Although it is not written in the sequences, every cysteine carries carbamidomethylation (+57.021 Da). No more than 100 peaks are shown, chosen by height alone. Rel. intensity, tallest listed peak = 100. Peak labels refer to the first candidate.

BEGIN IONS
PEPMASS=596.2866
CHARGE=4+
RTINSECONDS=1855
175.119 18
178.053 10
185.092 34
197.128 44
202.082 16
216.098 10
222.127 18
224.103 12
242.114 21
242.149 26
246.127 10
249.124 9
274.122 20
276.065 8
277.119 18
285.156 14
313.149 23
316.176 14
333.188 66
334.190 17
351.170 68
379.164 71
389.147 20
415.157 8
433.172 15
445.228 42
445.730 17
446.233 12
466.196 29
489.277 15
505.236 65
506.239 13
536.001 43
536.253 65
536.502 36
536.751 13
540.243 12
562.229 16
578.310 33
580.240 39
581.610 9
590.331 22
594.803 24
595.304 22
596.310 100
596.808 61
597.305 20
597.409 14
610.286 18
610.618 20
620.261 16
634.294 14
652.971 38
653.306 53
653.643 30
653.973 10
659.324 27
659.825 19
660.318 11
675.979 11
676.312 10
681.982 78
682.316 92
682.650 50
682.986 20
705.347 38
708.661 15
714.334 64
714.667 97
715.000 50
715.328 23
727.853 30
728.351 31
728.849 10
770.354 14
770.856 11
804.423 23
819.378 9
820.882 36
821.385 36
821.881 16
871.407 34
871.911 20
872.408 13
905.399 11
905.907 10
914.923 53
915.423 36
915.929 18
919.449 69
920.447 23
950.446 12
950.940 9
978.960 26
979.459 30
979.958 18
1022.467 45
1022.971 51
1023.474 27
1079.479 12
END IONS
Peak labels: 175.119 is y1 +R | 333.188 is y3 +TG | 505.236 is y5 +GD | 620.261 is y6 +D | 445.228 is y8++ +LR | 659.324 is y12++ | 727.853 is y13++ +H | 820.882 is y15++ +GE | 871.407 is y16++ +T | 914.923 is y17++ +S | 610.286 is y17+++ | 950.446 is y18++ +A | 978.960 is y19++ +G | 652.971 is y19+++ | 1022.467 is y20++ +S | 681.982 is y20+++ | 714.334 is y21+++ +P | 536.001 is y21++++ | 242.149 is b3 +AAV | 216.098 is y4-NH3++ | 224.103 is int. PSG-H2O | 242.114 is int. PSG | 313.149 is int. PSGA | 334.190 is y3 isotope | 445.730 is y8++ isotope | 446.233 is y8++ 2nd isotope | 506.239 is y5 isotope | 536.253 is y21++++ isotope | 536.502 is y21++++ 2nd isotope | 536.751 is y21++++ 3rd isotope | 610.618 is y17+++ isotope | 653.306 is y19+++ isotope | 653.643 is y19+++ 2nd isotope | 653.973 is y19+++ 3rd isotope | 659.825 is y12++ isotope | 682.316 is y20+++ isotope | 682.650 is y20+++ 2nd isotope | 682.986 is y20+++ 3rd isotope | 714.667 is y21+++ isotope | 715.000 is y21+++ 2nd isotope | 715.328 is y21+++ 3rd isotope | 728.351 is y13++ isotope | 728.849 is y13++ 2nd isotope | 821.385 is y15++ isotope | 821.881 is y15++ 2nd isotope | 871.911 is y16++ isotope | 872.408 is y16++ 2nd isotope | 915.423 is y17++ isotope | 915.929 is y17++ 2nd isotope | 950.940 is y18++ isotope | 979.459 is y19++ isotope | 979.958 is y19++ 2nd isotope | 1022.971 is y20++ isotope | 1023.474 is y20++ 2nd isotope
Match: AAVPSGASTGEHEAVELRDGDTGR
Confidence in the match: 99%
Close rivals: -
Mods: none
Calculated mass: 2381.1207 Da
Mass error: -1.4 ppm
Intensity explained: 62%
Bond coverage: 14 of 23
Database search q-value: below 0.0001

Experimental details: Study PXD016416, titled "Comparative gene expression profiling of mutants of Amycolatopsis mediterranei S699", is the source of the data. The sample analysed here came from Amycolatopsis mediterranei S699. Sample details: material: cells. The enzyme used for digestion was trypsin. The measurements were made on Q Exactive.